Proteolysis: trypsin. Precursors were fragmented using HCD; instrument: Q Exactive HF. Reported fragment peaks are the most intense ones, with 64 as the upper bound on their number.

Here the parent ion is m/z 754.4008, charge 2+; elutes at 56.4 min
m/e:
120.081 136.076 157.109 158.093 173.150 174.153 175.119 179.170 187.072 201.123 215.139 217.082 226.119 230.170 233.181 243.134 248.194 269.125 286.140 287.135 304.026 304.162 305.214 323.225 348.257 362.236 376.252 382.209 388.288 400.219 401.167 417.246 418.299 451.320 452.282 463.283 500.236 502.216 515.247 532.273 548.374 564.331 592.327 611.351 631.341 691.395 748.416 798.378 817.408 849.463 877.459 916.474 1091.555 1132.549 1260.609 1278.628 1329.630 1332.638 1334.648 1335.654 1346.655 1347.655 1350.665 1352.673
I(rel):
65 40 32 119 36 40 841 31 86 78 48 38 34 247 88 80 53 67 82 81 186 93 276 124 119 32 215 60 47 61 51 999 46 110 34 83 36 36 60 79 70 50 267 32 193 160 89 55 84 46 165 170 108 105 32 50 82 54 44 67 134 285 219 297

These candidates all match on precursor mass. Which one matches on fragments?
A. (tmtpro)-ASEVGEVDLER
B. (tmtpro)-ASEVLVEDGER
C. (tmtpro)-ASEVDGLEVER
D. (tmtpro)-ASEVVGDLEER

A
Ion matches (b and y): 15 for A, 9 for B, 10 for C and 9 for D.

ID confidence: 0.99
What each peak is: y1-H2O (157.109) | y1-NH3 (158.093) | y1 (175.119) | int GE (187.072) | int LE-CO (215.139) | int SE (217.082) | int LE (243.134) | int EVG (286.140) | y2-NH3 (287.135) | y2 (304.162) | tag ion (305.214) | a1 (348.257) | b1 (376.252) | y3-NH3 (400.219) | int GEVD (401.167) | y3 (417.246) | b2 (463.283) | y4-NH3 (515.247) | y4 (532.273) | a3 (564.331) | b3 (592.327) | y5 (631.341) | b4 (691.395) | b5 (748.416) | y7 (817.408) | a6 (849.463) | b6 (877.459) | y8 (916.474) | b8 (1091.555) | y10 (1132.549)